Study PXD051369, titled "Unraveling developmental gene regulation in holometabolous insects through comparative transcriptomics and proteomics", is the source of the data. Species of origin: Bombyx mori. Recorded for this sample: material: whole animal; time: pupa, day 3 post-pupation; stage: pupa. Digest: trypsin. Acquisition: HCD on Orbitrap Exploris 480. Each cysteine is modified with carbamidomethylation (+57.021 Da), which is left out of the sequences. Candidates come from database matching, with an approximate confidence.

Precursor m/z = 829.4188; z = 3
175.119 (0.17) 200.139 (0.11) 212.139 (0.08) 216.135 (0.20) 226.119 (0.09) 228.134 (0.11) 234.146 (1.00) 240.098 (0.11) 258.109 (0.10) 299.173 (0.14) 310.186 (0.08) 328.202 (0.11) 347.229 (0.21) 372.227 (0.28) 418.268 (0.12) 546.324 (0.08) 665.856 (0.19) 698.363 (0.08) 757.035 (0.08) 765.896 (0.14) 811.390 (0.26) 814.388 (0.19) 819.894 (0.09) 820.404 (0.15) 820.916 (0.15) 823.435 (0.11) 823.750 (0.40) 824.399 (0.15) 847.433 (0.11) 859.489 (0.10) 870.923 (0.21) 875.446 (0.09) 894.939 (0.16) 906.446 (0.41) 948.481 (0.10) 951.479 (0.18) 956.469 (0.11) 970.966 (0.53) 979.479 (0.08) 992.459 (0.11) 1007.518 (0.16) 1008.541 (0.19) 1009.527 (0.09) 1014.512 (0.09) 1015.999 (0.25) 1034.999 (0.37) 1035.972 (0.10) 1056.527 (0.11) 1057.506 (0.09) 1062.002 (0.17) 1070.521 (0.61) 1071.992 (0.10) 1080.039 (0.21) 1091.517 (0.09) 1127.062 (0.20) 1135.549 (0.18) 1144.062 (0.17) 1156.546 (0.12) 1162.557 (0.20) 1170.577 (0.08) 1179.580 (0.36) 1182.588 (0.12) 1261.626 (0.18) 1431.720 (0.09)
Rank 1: KAQQELEEAEERADLAEQAISK (confident, 99%)
Calculated mass: 2485.2296 Da | Measured neutral mass: 2485.235 Da
Ion assignments:
y2+: 234.146
y3+: 347.229
y4+: 418.268
y5+: 546.324
y8+: 859.489
y12++: 665.856
y14++: 765.896
y16++: 894.939
y17++: 951.479
y18++: 1015.999
y19++: 1080.039
y20++: 1144.062
y21++: 1179.580
b2+: 200.139
b3+: 328.202
b8+: 956.469
b10+: 1156.546
b14++: 814.388
b15++: 870.923
b16++: 906.446
b17++: 970.966
b18++: 1034.999
b19++: 1070.521
b20++: 1127.062
b21++: 1170.577
y2-H2O+: 216.135
y20-NH3++: 1135.549
b3-H2O+: 310.186
b19-NH3++: 1062.002
parent-NH3+++: 823.750
internal QE-H2O: 240.098
internal QE: 258.109
Probably co-isolated: FSDQFSTGSSLMPQK/2 at m/z 830.39, with y3+ 372.227, y8+ 847.433, y9+ 948.481, y11+ 1182.588